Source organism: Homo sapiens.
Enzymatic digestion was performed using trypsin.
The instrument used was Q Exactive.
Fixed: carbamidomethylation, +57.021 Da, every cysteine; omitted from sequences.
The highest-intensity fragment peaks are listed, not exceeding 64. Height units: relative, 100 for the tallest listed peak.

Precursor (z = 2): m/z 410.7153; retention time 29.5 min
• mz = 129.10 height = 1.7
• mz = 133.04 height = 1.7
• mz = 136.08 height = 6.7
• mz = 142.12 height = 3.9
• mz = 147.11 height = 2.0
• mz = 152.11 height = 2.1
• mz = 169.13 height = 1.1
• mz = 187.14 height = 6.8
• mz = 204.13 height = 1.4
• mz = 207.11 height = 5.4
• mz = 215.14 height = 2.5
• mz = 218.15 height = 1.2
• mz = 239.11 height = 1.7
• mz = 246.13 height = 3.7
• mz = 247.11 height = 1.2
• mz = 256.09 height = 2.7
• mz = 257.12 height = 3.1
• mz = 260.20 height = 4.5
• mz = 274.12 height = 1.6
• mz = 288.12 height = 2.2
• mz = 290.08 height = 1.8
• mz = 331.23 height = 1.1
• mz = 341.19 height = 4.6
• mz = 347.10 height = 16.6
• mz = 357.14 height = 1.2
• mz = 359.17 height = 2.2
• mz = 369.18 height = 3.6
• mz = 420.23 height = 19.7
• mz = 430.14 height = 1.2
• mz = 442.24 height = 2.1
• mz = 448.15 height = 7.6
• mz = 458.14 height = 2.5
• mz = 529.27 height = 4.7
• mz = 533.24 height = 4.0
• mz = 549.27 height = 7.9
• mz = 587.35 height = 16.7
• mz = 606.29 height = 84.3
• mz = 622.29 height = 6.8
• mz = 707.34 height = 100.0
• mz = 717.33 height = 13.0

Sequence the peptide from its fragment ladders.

The precursor ion at m/z 410.7153 carries charge 2+, so its neutral mass is 819.416 Da.

y fragments, read from the C-terminus, starting with one water and one proton (19.018):
y1 147.11: +128.09 = K
y2 260.20: +113.09 = L/I
y3 420.23: +160.03 = C(+57.02)
y4 549.27: +129.04 = E
y5 606.29: +57.02 = G
y6 707.34: +101.05 = T
The whole peptide (MH+) lies 113.08 above the last y ion, matching L/I

LTGECLK matches; calculated mass 819.416 Da. The ladders do not distinguish L from I.

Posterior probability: 99%
Fragment assignments: 147.11 y1, 260.20 y2, 420.23 y3, 549.27 y4, 606.29 y5, 707.34 y6, 215.14 b2, 129.10 y1-18, 187.14 a2, 246.13 CL-28 internal, 274.12 CL internal, 288.12 TGE internal, 290.08 EC internal, 347.10 GEC internal, 448.15 TGEC internal, 133.04 imm C(cam)